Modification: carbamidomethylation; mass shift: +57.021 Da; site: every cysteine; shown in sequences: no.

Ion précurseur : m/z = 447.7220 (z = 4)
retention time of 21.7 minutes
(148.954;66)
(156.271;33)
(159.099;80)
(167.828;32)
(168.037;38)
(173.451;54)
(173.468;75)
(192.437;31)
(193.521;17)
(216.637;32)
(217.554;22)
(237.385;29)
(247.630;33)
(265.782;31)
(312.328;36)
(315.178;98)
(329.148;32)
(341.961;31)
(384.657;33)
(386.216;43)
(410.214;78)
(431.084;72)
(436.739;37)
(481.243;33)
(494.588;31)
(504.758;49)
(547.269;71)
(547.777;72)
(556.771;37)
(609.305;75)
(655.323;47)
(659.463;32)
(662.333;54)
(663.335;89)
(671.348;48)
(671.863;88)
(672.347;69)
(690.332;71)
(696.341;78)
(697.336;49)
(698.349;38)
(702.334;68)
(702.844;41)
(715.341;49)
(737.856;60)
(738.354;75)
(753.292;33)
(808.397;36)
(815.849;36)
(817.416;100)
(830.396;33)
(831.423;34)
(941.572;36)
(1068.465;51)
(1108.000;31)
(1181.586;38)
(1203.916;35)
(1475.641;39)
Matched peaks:
mz,ion
315.178,z3
386.216,z4
808.397,z8
547.269,z11^2+
690.332,z14^2+
410.214,c4
481.243,c5
609.305,c6
696.341,c7
702.334,c14^2+
737.856,c15^2+
738.354,c15^2+ M+1
Peptide: HPASAQSTPSSTPHASPK (0.90)
Modified residues: none
Calculated mass: 1786.8598 Da
Precursor error: -0.5 ppm
Bond coverage: 7 of 17
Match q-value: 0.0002

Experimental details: organism=Mus musculus. The sample: run type: fraction series; strain: C57BL/6; material: hippocampus; extract: synaptosome fraction; treatment: DSSO cross-linking; fraction: SCX fraction 19. Protease for the digest: trypsin. Tandem mass spectra were obtained on LTQ Orbitrap Elite by means of ETD fragmentation.